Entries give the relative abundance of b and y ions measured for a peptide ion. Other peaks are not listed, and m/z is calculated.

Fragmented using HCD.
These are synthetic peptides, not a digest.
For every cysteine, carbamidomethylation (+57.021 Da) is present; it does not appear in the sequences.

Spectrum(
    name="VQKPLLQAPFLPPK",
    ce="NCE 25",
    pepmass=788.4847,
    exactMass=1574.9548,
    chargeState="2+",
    peaks=[(147.113, 2, "y1"), (228.134, 53, "b2"), (244.166, 3, "y2"), (341.218, 48, "y3"), (356.229, 10, "b3"), (453.282, 1, "b4"), (454.302, 2, "y4"), (488.303, 1, "b9(2+)"), (561.837, 1, "b10(2+)"), (566.366, 3, "b5"), (610.874, 7, "y11(2+)"), (618.379, 1, "b11(2+)"), (666.906, 1, "b12(2+)"), (674.921, 55, "y12(2+)"), (679.450, 6, "b6"), (698.424, 9, "y6"), (738.951, 3, "y13(2+)"), (769.461, 8, "y7"), (807.509, 4, "b7"), (878.546, 5, "b8"), (897.519, 11, "y8"), (975.599, 1, "b9"), (1010.603, 6, "y9"), (1122.667, 2, "b10"), (1123.687, 3, "y10"), (1220.740, 100, "y11"), (1235.751, 24, "b11"), (1332.804, 1, "b12"), (1348.835, 10, "y12")]
)

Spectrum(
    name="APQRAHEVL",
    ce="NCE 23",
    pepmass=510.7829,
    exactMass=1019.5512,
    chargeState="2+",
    peaks=[(132.102, 2, "y1"), (169.097, 1, "b2"), (231.170, 7, "y2"), (331.180, 4, "b6(2+)"), (360.213, 3, "y3"), (395.701, 50, "b7(2+)"), (426.738, 1, "y7(2+)"), (445.236, 100, "b8(2+)"), (453.257, 2, "b4"), (475.264, 13, "y8(2+)"), (497.272, 3, "y4"), (524.294, 3, "b5"), (568.309, 1, "y5"), (661.353, 11, "b6"), (724.410, 2, "y6"), (790.395, 10, "b7"), (852.469, 3, "y7"), (949.521, 1, "y8")]
)

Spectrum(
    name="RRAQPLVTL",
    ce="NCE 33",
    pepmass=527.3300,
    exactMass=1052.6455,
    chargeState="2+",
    peaks=[(132.102, 10, "y1"), (233.150, 59, "y2"), (256.656, 8, "b4(2+)"), (305.183, 11, "b5(2+)"), (313.210, 6, "b2"), (332.218, 4, "y3"), (361.725, 100, "b6(2+)"), (384.247, 6, "b3"), (411.259, 93, "b7(2+)"), (449.279, 2, "y8(2+)"), (461.783, 47, "b8(2+)"), (512.305, 14, "b4"), (542.355, 12, "y5"), (609.358, 2, "b5"), (670.413, 2, "y6"), (722.442, 15, "b6"), (821.510, 16, "b7"), (897.552, 2, "y8")]
)

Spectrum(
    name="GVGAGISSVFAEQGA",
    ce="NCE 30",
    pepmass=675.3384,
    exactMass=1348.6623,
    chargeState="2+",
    peaks=[(147.076, 100, "y2"), (157.097, 25, "b2"), (214.119, 39, "b3"), (275.135, 83, "y3"), (285.156, 31, "b4"), (342.177, 24, "b5"), (404.178, 23, "y4"), (455.261, 38, "b6"), (475.215, 29, "y5"), (542.293, 20, "b7"), (622.283, 38, "y6"), (629.325, 15, "b8"), (728.394, 28, "b9"), (875.462, 24, "b10"), (895.416, 10, "y9"), (946.499, 27, "b11"), (1075.542, 19, "b12")]
)

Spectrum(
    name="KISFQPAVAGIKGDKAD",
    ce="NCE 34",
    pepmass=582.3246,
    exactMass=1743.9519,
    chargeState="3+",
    peaks=[(134.045, 62, "y1"), (205.082, 35, "y2"), (242.186, 43, "b2"), (302.676, 44, "b5(2+)"), (317.164, 18, "y6(2+)"), (329.218, 10, "b3"), (333.177, 22, "y3"), (351.203, 57, "b6(2+)"), (373.706, 6, "y7(2+)"), (386.721, 29, "b7(2+)"), (402.217, 18, "y8(2+)"), (436.255, 4, "b8(2+)"), (437.735, 32, "y9(2+)"), (448.204, 5, "y4"), (471.774, 2, "b9(2+)"), (476.287, 12, "b4"), (487.269, 14, "y10(2+)"), (500.285, 16, "b10(2+)"), (505.225, 51, "y5"), (522.788, 5, "y11(2+)"), (571.314, 96, "y12(2+)"), (604.345, 100, "b5"), (633.320, 66, "y6"), (635.344, 9, "y13(2+)"), (706.898, 6, "b14(2+)"), (708.878, 4, "y14(2+)"), (746.404, 10, "y7"), (752.394, 28, "y15(2+)"), (770.946, 7, "b15(2+)"), (772.435, 48, "b7"), (803.426, 52, "y8"), (808.936, 8, "y16(2+)"), (871.504, 17, "b8"), (874.463, 67, "y9"), (942.541, 2, "b9"), (973.531, 25, "y10"), (999.562, 10, "b10"), (1044.568, 11, "y11"), (1112.646, 5, "b11"), (1141.621, 76, "y12")]
)

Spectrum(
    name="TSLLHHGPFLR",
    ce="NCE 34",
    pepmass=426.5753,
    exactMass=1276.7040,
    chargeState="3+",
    peaks=[(175.119, 33, "y1"), (189.087, 18, "b2"), (266.666, 4, "y4(2+)"), (288.203, 5, "y2"), (295.176, 2, "y5(2+)"), (363.706, 46, "y6(2+)"), (432.235, 51, "y7(2+)"), (435.271, 10, "y3"), (488.777, 21, "y8(2+)"), (532.324, 27, "y4"), (545.319, 11, "y9(2+)"), (552.303, 3, "b10(2+)"), (588.835, 25, "y10(2+)"), (589.346, 100, "y5"), (689.373, 3, "b6"), (726.405, 90, "y6"), (863.464, 15, "y7"), (976.548, 4, "y8")]
)